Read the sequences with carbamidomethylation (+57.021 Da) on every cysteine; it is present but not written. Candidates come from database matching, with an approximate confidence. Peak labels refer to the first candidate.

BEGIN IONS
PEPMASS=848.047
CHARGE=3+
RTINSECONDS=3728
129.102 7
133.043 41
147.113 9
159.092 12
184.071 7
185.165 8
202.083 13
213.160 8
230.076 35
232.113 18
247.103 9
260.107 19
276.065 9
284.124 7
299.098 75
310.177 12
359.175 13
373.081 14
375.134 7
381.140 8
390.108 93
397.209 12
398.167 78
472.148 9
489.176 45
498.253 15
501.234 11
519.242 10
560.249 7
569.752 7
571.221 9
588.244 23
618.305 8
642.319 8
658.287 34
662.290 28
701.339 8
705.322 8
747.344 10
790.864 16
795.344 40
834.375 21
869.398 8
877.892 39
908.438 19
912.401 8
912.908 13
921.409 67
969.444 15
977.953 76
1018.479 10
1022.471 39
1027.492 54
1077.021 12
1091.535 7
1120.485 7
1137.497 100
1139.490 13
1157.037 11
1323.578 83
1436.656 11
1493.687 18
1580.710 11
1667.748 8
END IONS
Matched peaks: y(9) (1137.497), b(3) (390.108), y(10) (1323.578), y(17)++ (977.953), y(16)++ (921.409), y(18)++ (1027.492), b(4) (489.176), C(cam) immonium (133.043), y(6) (795.344), y(15)++ (877.892), y(8) (1022.471), b(2) (230.076), y(5) (658.287), y(10)++ (662.290), b(5) (588.244), y(14)++ (834.375), y(7) (908.438), internal CV (260.107), internal CV-CO (232.113), y(12) (1493.687), y(13)++ (790.864), y(4) (498.253), y(17)-NH3++ (969.444), b(3)-NH3 (373.081), internal CVV (359.175), a(2) (202.083), y(16)-H2O++ M+1 (912.908), W immonium (159.092), y(19)++ (1077.021), y(2) (310.177), y(3) (397.209), y(13) (1580.710), y(20)++ (1157.037), y(11) (1436.656), y(18)-H2O++ (1018.479), y(12)++ (747.344), internal DC (276.065), b(4)-NH3 (472.148), b(5)-NH3 (571.221), y(1) (147.113), internal VL-CO (185.165), internal VL (213.160), y(16)-H2O++ (912.401), y(14) (1667.748), y(1)-H2O (129.102), y(9)-H2O++ (560.249), internal DCV (375.134)
Peptide matches:
- NDCVVLSSSSGLWN[Deamidated]NIHCTSYK (prob. 95%)
PTMs: deamidation on N14; Formula: C107H164N30O38S2; Theoretical neutral mass: 2541.1264 Da; Explained intensity: 81%; Protein's organism: Rattus norvegicus; Measured neutral mass: 2541.119 Da

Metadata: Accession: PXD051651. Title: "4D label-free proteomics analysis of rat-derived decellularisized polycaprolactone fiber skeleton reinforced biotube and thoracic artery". Origin (species): Rattus norvegicus. Digestion was done with trypsin. Note that the data were acquired on Orbitrap Fusion with HCD fragmentation.